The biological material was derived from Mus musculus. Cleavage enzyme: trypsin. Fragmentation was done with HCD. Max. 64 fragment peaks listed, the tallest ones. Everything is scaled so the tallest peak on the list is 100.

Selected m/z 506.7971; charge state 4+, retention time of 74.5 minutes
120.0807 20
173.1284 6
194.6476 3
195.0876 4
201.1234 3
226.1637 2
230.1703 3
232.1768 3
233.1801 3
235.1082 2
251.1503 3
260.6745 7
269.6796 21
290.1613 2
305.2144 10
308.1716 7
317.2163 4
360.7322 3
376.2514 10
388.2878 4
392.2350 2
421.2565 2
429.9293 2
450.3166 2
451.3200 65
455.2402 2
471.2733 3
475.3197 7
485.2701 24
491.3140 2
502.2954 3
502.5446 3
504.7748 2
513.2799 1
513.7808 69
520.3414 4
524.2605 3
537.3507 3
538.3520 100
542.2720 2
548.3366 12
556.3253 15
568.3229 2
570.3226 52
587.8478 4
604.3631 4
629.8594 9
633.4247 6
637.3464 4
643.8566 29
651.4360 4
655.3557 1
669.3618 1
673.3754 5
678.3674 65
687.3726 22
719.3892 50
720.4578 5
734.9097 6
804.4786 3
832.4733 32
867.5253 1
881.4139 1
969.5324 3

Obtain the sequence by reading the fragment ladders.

Precursor neutral mass is 2023.159 Da (m/z 506.7971, charge state 4+).

y fragments, read from the C-terminus, starting with one water and one proton (19.018):
y1 451.3200: +432.3022 = K(+304.21)
y2 538.3520: +87.0320 = S
y3 651.4360: +113.0840 = L/I
Difference between MH+ and the last y ion: 1372.73 = residues left unassigned

b ions read from the N-terminal end; the starting point is a proton (1.007):
b1 376.2514: +375.2441 = A with the terminal +304.21
b2 475.3197: +99.0683 = V
b3 604.3631: +129.0434 = E
b4 719.3892: +115.0261 = D
b5 832.4733: +113.0841 = L/I
b6 969.5324: +137.0591 = H

Between the cleavages of b 969.5324 and y 651.4360, by the precursor mass: 404.21 = residues left unassigned

Result: (tmtpro)-AVEDLH(404.21 Da)LSK(tmtpro), incomplete where a mass is shown. L = Leu or Ile.

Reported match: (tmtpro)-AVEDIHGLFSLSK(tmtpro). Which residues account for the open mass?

The gap of 404.21 is GLFS, calculated 404.206.
Whole peptide: calculated 2023.160 Da, measured 2023.159.

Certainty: confident
Marked peaks:
ion	m/z
y1	451.3200
y1^2	226.1637
y2	538.3520
y2^2	269.6796
y3	651.4360
b1	376.2514
b2	475.3197
b3	604.3631
b4	719.3892
b5	832.4733
b6	969.5324
b6^2	485.2701
b7^2	513.7808
b8^2	570.3226
b9^2	643.8566
b10^2	687.3726
y2-H2O	520.3414
y2-H2O^2	260.6745
y3-H2O	633.4247
y3-H2O^2	317.2163
y4-H2O	720.4578
y4-H2O^2	360.7322
y5-H2O	867.5253
y8-H2O^2	587.8478
b7-H2O^2	504.7748
b10-H2O^2	678.3674
b11-H2O^2	734.9097
a5	804.4786
precursor-H2O^4	502.2954
precursor-NH3^4	502.5446
internal-SL-CO	173.1284
internal-HG	195.0876
internal-SL	201.1234
internal-FS	235.1082
internal-IH	251.1503
internal-IHG	308.1716
internal-IHGL	421.2565
internal-HGLF	455.2402
imm(F)	120.0807
cleaved tag	305.2144